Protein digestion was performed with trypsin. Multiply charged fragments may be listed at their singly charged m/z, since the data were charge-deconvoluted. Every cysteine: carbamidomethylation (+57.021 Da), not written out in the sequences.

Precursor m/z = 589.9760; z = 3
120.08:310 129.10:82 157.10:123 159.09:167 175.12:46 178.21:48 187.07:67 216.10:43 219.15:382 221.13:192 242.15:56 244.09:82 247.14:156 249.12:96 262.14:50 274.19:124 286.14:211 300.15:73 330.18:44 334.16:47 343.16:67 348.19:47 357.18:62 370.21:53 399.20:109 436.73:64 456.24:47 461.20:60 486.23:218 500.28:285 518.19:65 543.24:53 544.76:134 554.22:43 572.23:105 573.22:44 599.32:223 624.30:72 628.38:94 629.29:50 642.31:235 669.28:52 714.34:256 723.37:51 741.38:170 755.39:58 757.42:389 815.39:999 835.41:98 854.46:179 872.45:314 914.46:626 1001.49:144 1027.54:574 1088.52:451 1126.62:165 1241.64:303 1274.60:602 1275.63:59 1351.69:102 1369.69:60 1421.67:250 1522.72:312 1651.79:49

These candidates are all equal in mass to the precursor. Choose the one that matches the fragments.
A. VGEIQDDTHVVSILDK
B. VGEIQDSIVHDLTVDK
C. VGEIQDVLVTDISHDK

C, i.e. VGEIQDVLVTDISHDK. Counting the matched b and y ions gives 7 for A, 7 for B and 16 for C.

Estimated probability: 99%
What each peak is: 262.14 y2, 399.20 y3, 486.23 y4, 599.32 y5, 714.34 y6, 815.39 y7, 914.46 y8, 1027.54 y9, 1126.62 y10, 1241.64 y11, 1369.69 y12, 157.10 b2, 286.14 b3, 642.31 b6, 741.38 b7, 854.46 b8, 624.30 b6-H2O, 723.37 b7-H2O, 129.10 a2, 187.07 internal GE, 216.10 internal QD-CO, 242.15 internal IQ, 244.09 internal QD, 300.15 internal GEI, 343.16 internal QDV, 357.18 internal IQD, 456.24 internal IQDV